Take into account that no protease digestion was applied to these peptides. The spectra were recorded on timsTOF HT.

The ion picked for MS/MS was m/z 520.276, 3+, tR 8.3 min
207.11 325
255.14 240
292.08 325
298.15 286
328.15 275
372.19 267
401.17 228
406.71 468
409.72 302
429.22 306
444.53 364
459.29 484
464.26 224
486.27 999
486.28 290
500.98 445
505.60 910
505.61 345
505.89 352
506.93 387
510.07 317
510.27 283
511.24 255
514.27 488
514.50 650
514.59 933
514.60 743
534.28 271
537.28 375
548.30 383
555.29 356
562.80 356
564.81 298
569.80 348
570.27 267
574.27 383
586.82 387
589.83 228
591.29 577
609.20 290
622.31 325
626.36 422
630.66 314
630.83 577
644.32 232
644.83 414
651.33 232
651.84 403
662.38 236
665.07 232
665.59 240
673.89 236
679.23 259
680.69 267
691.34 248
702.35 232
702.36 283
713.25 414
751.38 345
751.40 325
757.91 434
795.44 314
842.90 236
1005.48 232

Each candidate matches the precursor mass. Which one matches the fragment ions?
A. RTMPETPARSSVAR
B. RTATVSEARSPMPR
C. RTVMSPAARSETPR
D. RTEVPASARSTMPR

The answer is D, RTEVPASARSTMPR.

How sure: 0.99
Peak assignments: 591.29 -> y5, 409.72 -> y7²⁺, 537.28 -> y10²⁺, 586.82 -> y11²⁺, 651.33 -> y12²⁺, 486.27 -> b4, 406.71 -> b8²⁺, 644.32 -> b12²⁺, 574.27 -> y5-NH3, 569.80 -> b11-H2O²⁺, 514.27 -> precursor-H2O³⁺, 514.60 -> precursor-NH3³⁺